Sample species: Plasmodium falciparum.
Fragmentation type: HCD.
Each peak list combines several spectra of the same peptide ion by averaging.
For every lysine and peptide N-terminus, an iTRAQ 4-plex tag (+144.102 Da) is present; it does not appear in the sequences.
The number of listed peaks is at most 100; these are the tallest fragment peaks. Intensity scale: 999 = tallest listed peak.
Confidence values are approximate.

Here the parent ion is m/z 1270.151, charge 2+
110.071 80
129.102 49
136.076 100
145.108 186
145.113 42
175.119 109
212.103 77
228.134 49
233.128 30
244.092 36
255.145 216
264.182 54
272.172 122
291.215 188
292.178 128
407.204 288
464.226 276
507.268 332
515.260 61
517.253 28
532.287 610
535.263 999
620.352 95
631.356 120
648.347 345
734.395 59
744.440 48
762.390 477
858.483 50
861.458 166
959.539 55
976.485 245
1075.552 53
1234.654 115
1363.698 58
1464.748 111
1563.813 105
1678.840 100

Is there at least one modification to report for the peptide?
No modifications to list.

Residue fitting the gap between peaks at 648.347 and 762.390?
For a gap of 114.043, the match is asparagine (N), with residue mass 114.043.

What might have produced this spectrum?
FDGALNVDVTEFQTNLVPYPR
ID confidence: near certain

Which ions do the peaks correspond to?
175.119	y1
272.172	y2
532.287	y4
631.356	y5
744.440	y6
858.483	y7
959.539	y8
1234.654	y10
1363.698	y11
1464.748	y12
1563.813	y13
1678.840	y14
292.178	b1
407.204	b2
464.226	b3
535.263	b4
648.347	b5
762.390	b6
861.458	b7
976.485	b8
1075.552	b9
255.145	y2-NH3
515.260	y4-NH3
517.253	b4-H2O
264.182	a1
507.268	a4
620.352	a5
734.395	a6
228.134	int LN
244.092	int DGA
136.076	Y immonium
145.108	tag ion

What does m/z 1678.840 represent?
Peak at m/z 1678.840, assigned y14: the last 14 residues (DVTEFQTNLVPYPR), charge 1+.

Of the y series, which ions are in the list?
y1, y2, y4, y5, y6, y7, y8, y10, y11, y12, y13 and y14.